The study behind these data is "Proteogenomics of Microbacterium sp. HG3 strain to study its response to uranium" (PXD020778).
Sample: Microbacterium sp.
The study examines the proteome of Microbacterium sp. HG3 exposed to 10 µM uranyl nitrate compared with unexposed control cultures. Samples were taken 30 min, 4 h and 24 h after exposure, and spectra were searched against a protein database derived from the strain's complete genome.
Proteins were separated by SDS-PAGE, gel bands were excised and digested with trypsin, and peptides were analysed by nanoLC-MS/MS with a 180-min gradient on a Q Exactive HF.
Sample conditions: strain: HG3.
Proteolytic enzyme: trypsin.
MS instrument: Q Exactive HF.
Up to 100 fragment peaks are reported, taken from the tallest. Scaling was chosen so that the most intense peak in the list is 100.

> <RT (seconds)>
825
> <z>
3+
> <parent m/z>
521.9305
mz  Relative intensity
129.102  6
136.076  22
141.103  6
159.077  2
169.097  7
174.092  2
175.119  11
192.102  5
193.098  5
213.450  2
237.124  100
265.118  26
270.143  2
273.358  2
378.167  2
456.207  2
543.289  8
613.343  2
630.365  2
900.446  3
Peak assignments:
175.119 → y1 +R
630.365 → y5
543.289 → y10^2
265.118 → b2 +TY
613.343 → y5-17
900.446 → y8-17
237.124 → a2
141.103 → internal PA-28
159.077 → internal TG
169.097 → internal PA
270.143 → internal PAT
378.167 → internal YVD
456.207 → internal PATGE
136.076 → imm Y
Candidate: TYVDPATGEPTTRR (90%)
Mods: none
Formula: C66H106N20O24
Monoisotopic mass: 1562.7689 Da
Mass error: +0.5 ppm
Matched intensity: 89%
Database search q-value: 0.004
Residues whose order the peaks leave open: T1-Y2, V3-D4, P5-E9, P10-R13